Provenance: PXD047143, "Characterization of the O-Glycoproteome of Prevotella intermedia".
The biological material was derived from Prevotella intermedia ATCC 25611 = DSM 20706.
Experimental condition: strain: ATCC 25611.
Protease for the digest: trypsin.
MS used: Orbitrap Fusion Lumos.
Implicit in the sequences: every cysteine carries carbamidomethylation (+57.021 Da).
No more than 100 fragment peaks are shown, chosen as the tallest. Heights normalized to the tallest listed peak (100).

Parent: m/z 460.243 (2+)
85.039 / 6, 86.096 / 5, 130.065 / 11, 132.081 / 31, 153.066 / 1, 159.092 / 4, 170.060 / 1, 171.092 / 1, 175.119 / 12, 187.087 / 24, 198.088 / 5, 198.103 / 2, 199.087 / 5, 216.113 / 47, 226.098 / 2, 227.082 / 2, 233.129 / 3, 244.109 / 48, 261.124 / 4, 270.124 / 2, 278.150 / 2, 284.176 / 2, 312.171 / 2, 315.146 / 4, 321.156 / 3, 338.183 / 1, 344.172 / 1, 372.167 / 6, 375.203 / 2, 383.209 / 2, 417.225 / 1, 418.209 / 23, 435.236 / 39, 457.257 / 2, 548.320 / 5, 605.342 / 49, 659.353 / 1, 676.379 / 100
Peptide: GWAGIPYR - confident, 99%
Mods: none | Chemical formula: C44H62N12O10 | Monoisotopic mass: 918.4712 Da | Backbone bonds with an ion: 6 of 7 | Precursor neutral mass: 918.471 Da | Stretches of unproven order: G1-W2
Marked peaks: 86.096 immonium L/I, 159.092 immonium W, 175.119 y1, 216.113 a2, 226.098 b2-H2O, 233.129 int. PY-CO, 244.109 b2, 261.124 int. PY, 315.146 b3, 321.156 y2-NH3, 338.183 y2, 344.172 a4, 372.167 b4, 417.225 y3-H2O, 418.209 y3-NH3, 435.236 y3, 548.320 y4, 605.342 y5, 659.353 y6-NH3, 676.379 y6